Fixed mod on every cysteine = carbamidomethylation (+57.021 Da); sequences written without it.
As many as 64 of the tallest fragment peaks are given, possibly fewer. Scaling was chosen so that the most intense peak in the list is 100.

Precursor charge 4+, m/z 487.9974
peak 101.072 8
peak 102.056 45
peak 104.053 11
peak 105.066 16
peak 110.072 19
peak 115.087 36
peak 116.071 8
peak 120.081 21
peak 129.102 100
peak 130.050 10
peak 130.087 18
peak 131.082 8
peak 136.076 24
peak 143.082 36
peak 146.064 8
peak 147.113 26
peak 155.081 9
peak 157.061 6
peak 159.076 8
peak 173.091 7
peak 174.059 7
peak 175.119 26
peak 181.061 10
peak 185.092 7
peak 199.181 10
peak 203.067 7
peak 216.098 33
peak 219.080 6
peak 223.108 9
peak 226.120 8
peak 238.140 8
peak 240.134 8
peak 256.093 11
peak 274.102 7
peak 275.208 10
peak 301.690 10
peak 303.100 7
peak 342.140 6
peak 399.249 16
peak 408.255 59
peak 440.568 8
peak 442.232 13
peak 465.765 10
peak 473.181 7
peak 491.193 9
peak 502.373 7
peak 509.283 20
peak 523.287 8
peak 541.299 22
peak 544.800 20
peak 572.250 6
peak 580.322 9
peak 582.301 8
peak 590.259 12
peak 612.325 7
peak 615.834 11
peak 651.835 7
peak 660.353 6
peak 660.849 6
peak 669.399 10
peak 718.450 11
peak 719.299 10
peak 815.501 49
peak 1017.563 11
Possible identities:
* SQMSGVEAAASDPSEKVKK | high
Elemental formula: C80H137N23O31S | Matched intensity: 60% | Cleavages seen: 13 of 18 | Protein match: FK506-binding protein 15 (FKBP15, Q5T1M5) | Protein positions: 871-889 | Organism: Homo sapiens | Order not shown by the fragments: S1-Q2, M3-G5, S14-E15, K16-V17
Labelled peaks:
peak 101.072 8 <imm(Q)>
peak 102.056 45 <imm(E)>
peak 104.053 11 <imm(M)>
peak 105.066 16 <unassigned>
peak 110.072 19 <unassigned>
peak 115.087 36 <unassigned>
peak 116.071 8 <unassigned>
peak 120.081 21 <unassigned>
peak 129.102 100 <y1-18>
peak 130.050 10 <unassigned>
peak 130.087 18 <y1-17>
peak 131.082 8 <unassigned>
peak 136.076 24 <unassigned>
peak 143.082 36 <unassigned>
peak 146.064 8 <unassigned>
peak 147.113 26 <y1>
peak 155.081 9 <unassigned>
peak 157.061 6 <unassigned>
peak 159.076 8 <unassigned>
peak 173.091 7 <unassigned>
peak 174.059 7 <unassigned>
peak 175.119 26 <unassigned>
peak 181.061 10 <unassigned>
peak 185.092 7 <unassigned>
peak 199.181 10 <unassigned>
peak 203.067 7 <unassigned>
peak 216.098 33 <b2>
peak 219.080 6 <unassigned>
peak 223.108 9 <unassigned>
peak 226.120 8 <unassigned>
peak 238.140 8 <unassigned>
peak 240.134 8 <unassigned>
peak 256.093 11 <ASD-18 internal>
peak 274.102 7 <ASD internal>
peak 275.208 10 <y2>
peak 301.690 10 <unassigned>
peak 303.100 7 <unassigned>
peak 342.140 6 <unassigned>
peak 399.249 16 <y7-18(2+)>
peak 408.255 59 <y7(2+)>
peak 440.568 8 <unassigned>
peak 442.232 13 <PSEK internal>
peak 465.765 10 <y8(2+)>
peak 473.181 7 <b5-18>
peak 491.193 9 <b5>
peak 502.373 7 <y4>
peak 509.283 20 <y9(2+)>
peak 523.287 8 <unassigned>
peak 541.299 22 <PSEKV internal>
peak 544.800 20 <y10(2+)>
peak 572.250 6 <b6-18>
peak 580.322 9 <y11(2+)>
peak 582.301 8 <unassigned>
peak 590.259 12 <b6>
peak 612.325 7 <unassigned>
peak 615.834 11 <y12(2+)>
peak 651.835 7 <unassigned>
peak 660.353 6 <unassigned>
peak 660.849 6 <unassigned>
peak 669.399 10 <PSEKVK internal>
peak 718.450 11 <y6>
peak 719.299 10 <b7>
peak 815.501 49 <y7>
peak 1017.563 11 <y9>

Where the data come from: Taxonomy: Homo sapiens. The digesting enzyme was trypsin. Precursors were fragmented using HCD.